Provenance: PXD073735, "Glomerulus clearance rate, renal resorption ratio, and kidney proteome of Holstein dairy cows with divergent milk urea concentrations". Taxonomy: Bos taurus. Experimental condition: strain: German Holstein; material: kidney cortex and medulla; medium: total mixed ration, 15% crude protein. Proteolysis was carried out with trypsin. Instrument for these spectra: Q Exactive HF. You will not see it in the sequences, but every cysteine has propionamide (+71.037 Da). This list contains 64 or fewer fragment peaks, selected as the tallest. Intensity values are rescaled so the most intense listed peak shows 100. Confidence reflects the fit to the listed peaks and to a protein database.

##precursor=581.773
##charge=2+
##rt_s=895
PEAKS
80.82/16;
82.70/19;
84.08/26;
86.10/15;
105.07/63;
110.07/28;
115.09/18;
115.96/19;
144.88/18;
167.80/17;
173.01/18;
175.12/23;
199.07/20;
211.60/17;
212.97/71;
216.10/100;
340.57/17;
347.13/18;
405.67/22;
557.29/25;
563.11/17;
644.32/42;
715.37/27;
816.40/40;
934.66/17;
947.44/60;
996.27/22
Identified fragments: 557.29 = y5, 644.32 = y6 +S, 715.37 = y7 +A, 816.40 = y8 +T, 947.44 = y9 +M, 216.10 = b2 +SQ, 347.13 = b3 +M, 199.07 = b2-NH3, 84.08 = imm(K-NH3)
Likeliest peptide: SQMTASPESPK (99%)
Modifications: none
Explained intensity: 45%
Backbone bonds with an ion: 5 of 10
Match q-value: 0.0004
Protein's organism: Bos taurus
Measured neutral mass: 1161.531 Da
Residues whose order the peaks leave open: S1-Q2, P7-K11